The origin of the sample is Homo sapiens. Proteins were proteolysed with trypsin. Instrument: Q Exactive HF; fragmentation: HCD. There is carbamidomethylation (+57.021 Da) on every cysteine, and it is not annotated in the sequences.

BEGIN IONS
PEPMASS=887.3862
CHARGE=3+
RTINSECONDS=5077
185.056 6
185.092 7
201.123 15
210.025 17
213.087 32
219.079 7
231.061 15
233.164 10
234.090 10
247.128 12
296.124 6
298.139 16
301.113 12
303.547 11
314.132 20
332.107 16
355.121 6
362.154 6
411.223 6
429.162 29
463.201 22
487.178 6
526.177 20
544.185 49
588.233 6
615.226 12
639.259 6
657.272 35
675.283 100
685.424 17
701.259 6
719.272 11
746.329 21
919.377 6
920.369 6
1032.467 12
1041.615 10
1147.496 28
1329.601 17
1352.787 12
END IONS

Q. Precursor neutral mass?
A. In daltons, 2659.137, from (m/z − 1.00728) × 3.

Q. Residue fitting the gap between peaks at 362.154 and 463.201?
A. gap=101.047; residue=threonine (T); residue mass=101.048

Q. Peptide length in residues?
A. Residues: 25.

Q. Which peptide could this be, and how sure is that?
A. GDQDATMSILDISMMTGFAPDTDDL
Probability correct: 0.99
Runners-up: none found

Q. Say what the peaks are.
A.
- 185.092: int(PD-CO)
- 201.123: int(SI)
- 213.087: int(PD)
- 219.079: int(MS)
- 231.061: int(DD)
- 247.128: y2
- 296.124: int(PDT-H2O)
- 301.113: b3
- 314.132: int(PDT)
- 332.107: int(DTD)
- 362.154: y3
- 429.162: int(PDTD)
- 463.201: y4
- 487.178: b5
- 544.185: int(PDTDD)
- 588.233: b6
- 657.272: y6-H2O
- 675.283: y6
- 701.259: b7-H2O
- 719.272: b7
- 746.329: y7
- 919.377: b9
- 1032.467: b10
- 1147.496: b11
- 1329.601: b13-H2O

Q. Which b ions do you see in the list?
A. b3, b5, b6, b7, b9, b10 and b11.